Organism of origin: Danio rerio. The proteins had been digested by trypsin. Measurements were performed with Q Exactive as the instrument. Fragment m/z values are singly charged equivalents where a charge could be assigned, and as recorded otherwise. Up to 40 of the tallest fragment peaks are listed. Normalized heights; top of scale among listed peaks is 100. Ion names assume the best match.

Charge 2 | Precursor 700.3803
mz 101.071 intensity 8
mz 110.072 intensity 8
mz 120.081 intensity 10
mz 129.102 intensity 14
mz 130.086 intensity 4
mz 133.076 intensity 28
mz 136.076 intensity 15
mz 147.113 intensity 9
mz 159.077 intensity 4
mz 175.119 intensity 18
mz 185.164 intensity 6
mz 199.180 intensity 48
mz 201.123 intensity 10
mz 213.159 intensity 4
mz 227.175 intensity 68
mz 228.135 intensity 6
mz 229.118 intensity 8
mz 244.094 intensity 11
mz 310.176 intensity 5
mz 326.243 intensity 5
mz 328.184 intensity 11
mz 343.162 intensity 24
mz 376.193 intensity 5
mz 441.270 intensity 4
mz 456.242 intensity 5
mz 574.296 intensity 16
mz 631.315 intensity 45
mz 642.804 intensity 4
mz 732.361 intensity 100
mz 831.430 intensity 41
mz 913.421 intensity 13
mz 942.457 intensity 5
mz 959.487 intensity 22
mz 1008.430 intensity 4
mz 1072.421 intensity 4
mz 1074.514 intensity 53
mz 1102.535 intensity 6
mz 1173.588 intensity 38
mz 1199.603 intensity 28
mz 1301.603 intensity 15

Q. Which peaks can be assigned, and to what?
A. 101.071 = imm Q, 159.077 = internal-TG, 175.119 = y1, 185.164 = internal-LV-CO, 199.180 = a2, 201.123 = internal-VT, 213.159 = internal-LV, 227.175 = b2, 228.135 = internal-QV, 244.094 = internal-DQ, 326.243 = b3, 328.184 = internal-LVD, 343.162 = internal-VDQ, 376.193 = y4, 441.270 = b4, 456.242 = internal-LVDQ, 574.296 = y6, 631.315 = y7, 732.361 = y8, 831.430 = y9, 942.457 = y10-NH3, 959.487 = y10, 1074.514 = y11, 1173.588 = y12

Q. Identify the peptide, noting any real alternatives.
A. ILVDQVTGPTGGSR - 99%